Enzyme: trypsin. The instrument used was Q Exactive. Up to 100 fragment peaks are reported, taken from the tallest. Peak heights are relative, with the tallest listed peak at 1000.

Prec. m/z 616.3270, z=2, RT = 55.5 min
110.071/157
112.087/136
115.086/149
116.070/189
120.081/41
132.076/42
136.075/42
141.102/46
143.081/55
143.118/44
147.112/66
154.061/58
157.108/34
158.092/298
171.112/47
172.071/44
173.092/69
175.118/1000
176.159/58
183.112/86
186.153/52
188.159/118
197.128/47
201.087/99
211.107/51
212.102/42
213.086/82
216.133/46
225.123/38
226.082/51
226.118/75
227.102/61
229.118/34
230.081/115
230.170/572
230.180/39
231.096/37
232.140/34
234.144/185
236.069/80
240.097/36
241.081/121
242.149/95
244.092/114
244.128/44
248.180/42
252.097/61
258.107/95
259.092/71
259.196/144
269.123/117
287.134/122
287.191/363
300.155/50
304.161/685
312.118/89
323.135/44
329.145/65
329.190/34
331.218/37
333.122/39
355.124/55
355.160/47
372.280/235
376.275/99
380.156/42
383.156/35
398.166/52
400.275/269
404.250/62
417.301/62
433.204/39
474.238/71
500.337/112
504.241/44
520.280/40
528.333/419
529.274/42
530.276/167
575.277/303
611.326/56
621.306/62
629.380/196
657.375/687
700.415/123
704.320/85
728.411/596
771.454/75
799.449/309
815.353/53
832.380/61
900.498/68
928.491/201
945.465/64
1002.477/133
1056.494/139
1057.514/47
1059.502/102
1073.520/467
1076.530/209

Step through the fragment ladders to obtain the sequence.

Taking the precursor at m/z 616.3270 with its charge of 2+, we get a neutral mass of 1230.639 Da.

y series (read from the C-terminus; start 19.018, water plus a proton):
y1 175.118: +156.100 = R
y2 304.161: +129.043 = E
y3 433.204: +129.043 = E
y4 504.241: +71.037 = A
y5 575.277: +71.036 = A
y6 704.320: +129.043 = E
y7 832.380: +128.060 = Q
y8 945.465: +113.085 = L/I
How far from the last y ion to MH+? 286.18 = G with the terminal +229.16

The b ladder begins at 1.007 (a proton) and is read from the N-terminus:
b1 287.191: +286.184 = G with the terminal +229.16
b2 400.275: +113.084 = L/I
b3 528.333: +128.058 = Q
b4 657.375: +129.042 = E
b5 728.411: +71.036 = A
b6 799.449: +71.038 = A
b7 928.491: +129.042 = E
(MH+ - H2O) less the final b ion: 285.15 = tentatively E + R, or V + W, order unknown

Record: peptide (tmt)-GLQEAAEER, matched; mass 1230.641 Da, calculated. The ladders do not distinguish L from I.

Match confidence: secure, 99%
Interpreted peaks:
175.118 → y1
657.375 → b4
304.161 → y2
728.411 → b5
230.170 → whole tag
528.333 → b3
287.191 → b1
799.449 → b6
575.277 → y5
158.092 → y1-NH3
400.275 → b2
372.280 → a2
928.491 → b7
629.380 → a4
115.086 → int. AA-CO
259.196 → a1
112.087 → imm. R-NH3
700.415 → a5
287.134 → y2-NH3
241.081 → int. EE-H2O
500.337 → a3
201.087 → int. EA
242.149 → int. LQ
258.107 → int. QE
704.320 → y6
771.454 → a6
259.092 → int. EE
173.092 → int. EA-CO
900.498 → a7
329.145 → int. QEA
945.465 → y8
832.380 → y7
143.081 → int. AA
815.353 → y7-NH3
504.241 → y4
433.204 → y3
231.096 → int. EE-CO
240.097 → int. QE-H2O
157.108 → y1-H2O